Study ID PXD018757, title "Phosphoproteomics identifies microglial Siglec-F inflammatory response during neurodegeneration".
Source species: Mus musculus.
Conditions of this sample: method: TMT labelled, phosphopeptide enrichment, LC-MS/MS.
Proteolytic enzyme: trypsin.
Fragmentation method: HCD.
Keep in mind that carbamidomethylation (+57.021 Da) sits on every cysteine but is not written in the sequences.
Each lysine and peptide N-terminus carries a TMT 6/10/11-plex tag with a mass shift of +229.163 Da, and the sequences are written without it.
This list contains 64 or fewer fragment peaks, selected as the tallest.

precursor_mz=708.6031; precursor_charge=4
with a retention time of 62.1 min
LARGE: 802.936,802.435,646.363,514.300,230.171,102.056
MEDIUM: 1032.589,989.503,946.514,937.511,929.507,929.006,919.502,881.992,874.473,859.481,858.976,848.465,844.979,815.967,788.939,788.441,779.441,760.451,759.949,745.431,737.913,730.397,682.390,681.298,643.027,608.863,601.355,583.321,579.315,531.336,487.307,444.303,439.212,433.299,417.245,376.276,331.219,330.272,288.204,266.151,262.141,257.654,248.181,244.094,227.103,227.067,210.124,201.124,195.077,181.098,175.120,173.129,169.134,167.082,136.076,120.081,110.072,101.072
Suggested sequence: TLSDVEDQKELAS[Phospho]PVS[Phospho]PELR
Estimated confidence: 99%
Mods: phosphorylation on S13 and phosphorylation on S16; Chemical formula: C110[13C]8H199N27[15N]2O46P2; Precursor error: +0.9 ppm; Explained intensity: 71%; Bonds covered: 16 of 19; Protein match: E3 ubiquitin-protein ligase UBR4 (Ubr4, A2AN08); Position in protein: 166-185; Taxon: Mus musculus; Neutral mass: 2830.383 Da; Residues the ladder does not order: Q8-K9, A12-S13, P14-V15
Matched peaks: [(101.07, "immonium Q"), (102.06, "immonium E"), (173.13, "internal-LS-CO"), (175.12, "y1"), (201.12, "internal-LS"), (227.10, "internal-PE"), (230.17, "tag ion"), (244.09, "internal-DQ"), (257.65, "y4²⁺"), (288.20, "y2"), (331.22, "b1"), (417.25, "y3"), (439.21, "y7²⁺"), (444.30, "b2"), (487.31, "internal-KE"), (514.30, "y4"), (531.34, "b3"), (583.32, "y5-H3PO4"), (601.36, "internal-DQK"), (646.36, "b4"), (681.30, "y5"), (682.39, "y6-H3PO4"), (730.40, "internal-EDQK"), (737.91, "b9²⁺"), (745.43, "b5"), (779.44, "y7-H3PO4"), (802.44, "b10²⁺"), (802.94, "b10²⁺ isotope"), (858.98, "b11²⁺"), (859.48, "b11²⁺ isotope"), (874.47, "b6"), (929.01, "b13-H3PO4²⁺"), (929.51, "b13-H3PO4²⁺ isotope"), (989.50, "b7")]